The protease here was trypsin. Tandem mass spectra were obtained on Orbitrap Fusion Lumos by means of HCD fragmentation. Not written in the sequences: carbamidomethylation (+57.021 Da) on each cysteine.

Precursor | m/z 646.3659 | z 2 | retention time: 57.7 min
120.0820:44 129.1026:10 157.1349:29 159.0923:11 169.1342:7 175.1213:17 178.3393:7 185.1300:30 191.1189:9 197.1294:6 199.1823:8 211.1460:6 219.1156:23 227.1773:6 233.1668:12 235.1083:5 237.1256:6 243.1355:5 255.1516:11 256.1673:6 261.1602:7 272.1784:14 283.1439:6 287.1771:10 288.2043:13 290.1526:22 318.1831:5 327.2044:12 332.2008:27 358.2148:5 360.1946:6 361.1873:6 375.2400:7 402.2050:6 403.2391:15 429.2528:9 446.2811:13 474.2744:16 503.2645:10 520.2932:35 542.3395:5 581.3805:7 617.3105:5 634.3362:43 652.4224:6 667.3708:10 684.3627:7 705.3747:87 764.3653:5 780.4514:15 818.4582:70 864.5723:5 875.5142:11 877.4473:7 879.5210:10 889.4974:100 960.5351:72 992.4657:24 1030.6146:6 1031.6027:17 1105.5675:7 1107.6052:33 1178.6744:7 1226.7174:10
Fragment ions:
* 175.1213 = y1 +R
* 520.2932 = y4 +PTF
* 634.3362 = y5 +N
* 705.3747 = y6 +A
* 818.4582 = y7 +L
* 889.4974 = y8 +A
* 960.5351 = y9 +A
* 1107.6052 = y10 +F
* 185.1300 = b2 +AL
* 332.2008 = b3 +F
* 403.2391 = b4 +A
* 474.2744 = b5 +A
* 503.2645 = y4-NH3
* 617.3105 = y5-NH3
* 157.1349 = a2
* 375.2400 = a4
* 446.2811 = a5
* 191.1189 = FA-CO internal
* 219.1156 = FA internal
* 233.1668 = LF-CO internal
* 256.1673 = AAL internal
* 261.1602 = LF internal
* 283.1439 = ANP internal
* 290.1526 = FAA internal
* 327.2044 = AALA internal
* 120.0820 = F immonium
Potential peptides: {"ALFAALANPTFR": 0.99}
Calculated mass: 1290.7085 Da | Error: +6.8 ppm | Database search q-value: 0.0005 | Measured neutral mass: 1290.717 Da | Order not fixed by the main ion series: A1-L2, P9-F11